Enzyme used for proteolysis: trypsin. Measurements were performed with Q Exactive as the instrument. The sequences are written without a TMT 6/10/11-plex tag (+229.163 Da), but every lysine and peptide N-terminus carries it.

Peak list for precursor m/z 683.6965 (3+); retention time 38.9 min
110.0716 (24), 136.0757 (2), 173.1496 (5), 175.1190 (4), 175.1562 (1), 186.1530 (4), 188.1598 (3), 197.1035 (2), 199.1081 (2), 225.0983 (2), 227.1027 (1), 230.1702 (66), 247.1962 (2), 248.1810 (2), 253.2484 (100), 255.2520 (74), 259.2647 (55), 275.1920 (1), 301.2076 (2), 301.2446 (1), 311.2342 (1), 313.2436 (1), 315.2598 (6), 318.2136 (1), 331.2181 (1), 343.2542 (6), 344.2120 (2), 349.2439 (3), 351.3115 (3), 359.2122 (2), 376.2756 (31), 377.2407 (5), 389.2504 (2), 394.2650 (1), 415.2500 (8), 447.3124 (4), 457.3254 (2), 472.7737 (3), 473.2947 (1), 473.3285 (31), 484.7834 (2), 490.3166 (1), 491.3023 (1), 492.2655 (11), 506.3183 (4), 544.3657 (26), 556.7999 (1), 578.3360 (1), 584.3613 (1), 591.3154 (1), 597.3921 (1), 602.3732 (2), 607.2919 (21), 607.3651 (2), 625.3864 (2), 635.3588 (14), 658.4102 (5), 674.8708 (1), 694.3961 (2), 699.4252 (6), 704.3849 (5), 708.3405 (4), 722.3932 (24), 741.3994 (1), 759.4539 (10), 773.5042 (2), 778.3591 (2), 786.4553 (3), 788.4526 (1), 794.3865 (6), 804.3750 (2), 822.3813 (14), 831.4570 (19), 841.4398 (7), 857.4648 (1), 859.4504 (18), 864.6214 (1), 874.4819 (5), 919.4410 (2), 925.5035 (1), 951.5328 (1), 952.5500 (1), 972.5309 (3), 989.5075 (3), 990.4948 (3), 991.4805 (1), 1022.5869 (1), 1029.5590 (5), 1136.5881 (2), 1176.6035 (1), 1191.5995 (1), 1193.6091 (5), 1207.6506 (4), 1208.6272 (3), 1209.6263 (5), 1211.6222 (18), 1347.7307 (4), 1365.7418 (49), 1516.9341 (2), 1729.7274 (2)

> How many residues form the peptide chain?
It has 14 residues.

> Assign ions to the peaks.
376.2756 -> y1 +K; 473.3285 -> y2 +P; 602.3732 -> y3 +E; 699.4252 -> y4 +P; 786.4553 -> y5 +S; 343.2542 -> b1 +I; 506.3183 -> b2 +Y; 635.3588 -> b3 +E; 722.3932 -> b4 +S; 859.4504 -> b5 +H; 972.5309 -> b6 +I; 1029.5590 -> b7 +G; 584.3613 -> y3-H2O; 704.3849 -> b4-H2O; 841.4398 -> b5-H2O; 315.2598 -> a1; 607.3651 -> a3; 694.3961 -> a4; 831.4570 -> a5; 110.0716 -> imm(H); 136.0757 -> imm(Y); 230.1702 -> whole tag

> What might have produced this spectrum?
IYESHIGM(+15.99)SSPEPK 99%
Likely also present: FDDTNPAK, charge 2, m/z 683.37; its peaks: 447.3124 -> y2; 492.2655 -> b2; 544.3657 -> y3; 607.2919 -> b3; 658.4102 -> y4; 708.3405 -> b4; 759.4539 -> y5; 822.3813 -> b5; 874.4819 -> y6; 919.4410 -> b6; 989.5075 -> y7